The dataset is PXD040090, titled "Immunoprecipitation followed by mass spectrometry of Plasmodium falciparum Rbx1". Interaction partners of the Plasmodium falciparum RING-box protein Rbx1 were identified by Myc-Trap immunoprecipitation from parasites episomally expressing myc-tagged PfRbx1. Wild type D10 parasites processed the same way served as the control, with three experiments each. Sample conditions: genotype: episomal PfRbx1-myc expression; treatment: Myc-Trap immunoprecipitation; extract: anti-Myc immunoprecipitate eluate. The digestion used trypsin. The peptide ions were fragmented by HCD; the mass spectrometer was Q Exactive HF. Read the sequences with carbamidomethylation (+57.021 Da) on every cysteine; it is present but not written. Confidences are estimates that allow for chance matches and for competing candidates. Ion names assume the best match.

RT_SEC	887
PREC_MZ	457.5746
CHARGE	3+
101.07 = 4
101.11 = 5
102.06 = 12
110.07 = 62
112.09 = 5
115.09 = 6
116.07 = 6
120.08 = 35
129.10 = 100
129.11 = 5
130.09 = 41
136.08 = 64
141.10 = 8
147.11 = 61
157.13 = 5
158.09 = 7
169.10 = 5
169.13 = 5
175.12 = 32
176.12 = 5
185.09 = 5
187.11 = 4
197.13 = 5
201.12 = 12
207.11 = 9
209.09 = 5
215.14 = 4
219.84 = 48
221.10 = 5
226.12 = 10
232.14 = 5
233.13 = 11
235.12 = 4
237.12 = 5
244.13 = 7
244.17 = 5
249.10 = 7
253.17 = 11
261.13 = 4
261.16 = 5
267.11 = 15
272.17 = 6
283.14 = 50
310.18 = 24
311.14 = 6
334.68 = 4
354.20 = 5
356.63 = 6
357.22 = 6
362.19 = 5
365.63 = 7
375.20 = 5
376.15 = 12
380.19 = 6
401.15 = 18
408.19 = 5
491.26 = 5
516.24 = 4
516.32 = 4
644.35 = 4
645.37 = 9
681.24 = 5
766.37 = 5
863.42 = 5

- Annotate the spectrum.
  147.11: y1
261.16: y2
375.20: y3
766.37: y6
863.42: y7
129.10: y1-H2O
130.09: y1-NH3
244.13: y2-NH3
354.20: b3-NH3
491.26: b4-NH3
101.11: a1
376.15: int(PYD)
380.19: int(LEH)
102.06: imm(E)
110.07: imm(H)
136.08: imm(Y)

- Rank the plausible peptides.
  KLEHPYDINNK (prob. 98%)

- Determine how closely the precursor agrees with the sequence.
  Against the calculated m/z of 457.5736, the error is +2.2 ppm.